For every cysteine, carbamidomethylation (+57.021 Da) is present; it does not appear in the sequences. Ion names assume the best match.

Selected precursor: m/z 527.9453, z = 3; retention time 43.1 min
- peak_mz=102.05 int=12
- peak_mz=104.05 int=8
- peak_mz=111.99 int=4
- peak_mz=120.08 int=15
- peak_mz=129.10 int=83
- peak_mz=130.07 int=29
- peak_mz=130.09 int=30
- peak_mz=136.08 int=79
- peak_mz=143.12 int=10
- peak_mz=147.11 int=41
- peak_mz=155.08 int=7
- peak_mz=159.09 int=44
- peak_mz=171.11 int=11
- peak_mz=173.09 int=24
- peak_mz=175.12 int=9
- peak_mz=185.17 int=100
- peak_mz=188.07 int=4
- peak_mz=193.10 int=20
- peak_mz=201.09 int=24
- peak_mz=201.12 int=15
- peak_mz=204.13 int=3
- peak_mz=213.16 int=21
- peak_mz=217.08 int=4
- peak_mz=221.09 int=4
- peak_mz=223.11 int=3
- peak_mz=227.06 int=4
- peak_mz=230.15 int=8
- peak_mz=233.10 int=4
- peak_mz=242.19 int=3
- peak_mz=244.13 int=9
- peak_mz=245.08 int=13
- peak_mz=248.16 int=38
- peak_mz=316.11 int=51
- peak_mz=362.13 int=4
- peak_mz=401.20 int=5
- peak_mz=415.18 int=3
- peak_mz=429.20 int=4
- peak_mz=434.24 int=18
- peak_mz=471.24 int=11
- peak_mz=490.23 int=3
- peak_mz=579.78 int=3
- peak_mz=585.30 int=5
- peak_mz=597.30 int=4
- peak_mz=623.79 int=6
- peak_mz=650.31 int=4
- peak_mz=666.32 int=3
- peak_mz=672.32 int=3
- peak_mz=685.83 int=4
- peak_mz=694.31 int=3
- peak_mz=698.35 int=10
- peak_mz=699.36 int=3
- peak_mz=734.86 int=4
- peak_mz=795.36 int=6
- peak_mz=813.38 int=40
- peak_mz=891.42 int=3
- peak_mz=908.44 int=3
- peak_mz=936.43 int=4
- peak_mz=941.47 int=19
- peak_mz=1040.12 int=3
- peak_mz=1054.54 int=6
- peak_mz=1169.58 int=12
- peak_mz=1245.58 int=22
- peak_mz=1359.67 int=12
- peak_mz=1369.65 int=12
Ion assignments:
102.05: immonium E
129.10: y1-18
130.09: y1-17
136.08: immonium Y
143.12: int VA-28
147.11: y1
159.09: immonium W
171.11: int VA
173.09: int AE-28
185.17: a2
201.09: int AE
213.16: b2
217.08: int DT
227.06: int ED-18
230.15: y2-18
242.19: int IK
244.13: int KD
245.08: int ED
248.16: y2
316.11: int AED
415.18: int VAED
429.20: int AEDI
434.24: y3
471.24: y7^2
585.30: y9^2
597.30: y4
698.35: y5
734.86: y12^2
795.36: y6-18
813.38: y6
941.47: y7
1054.54: y8
1169.58: y9
1369.65: y11
What it could be:
* LVAEDIKDTYWTK | very high
PTMs: none | Calculated mass: 1580.8086 Da | Precursor mass error: +3.4 ppm | Cleavages seen: 11 of 12 | From protein: Iron ABC transporter substrate-binding protein (TPE_0289, S5ZRV8)

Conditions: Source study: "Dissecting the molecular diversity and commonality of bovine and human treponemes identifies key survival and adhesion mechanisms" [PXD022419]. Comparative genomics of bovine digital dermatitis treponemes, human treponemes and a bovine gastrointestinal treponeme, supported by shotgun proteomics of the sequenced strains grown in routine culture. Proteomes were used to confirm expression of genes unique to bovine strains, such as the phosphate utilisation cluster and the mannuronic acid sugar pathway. The digesting enzyme was trypsin. The mass spectrometer used for acquisition was Q Exactive.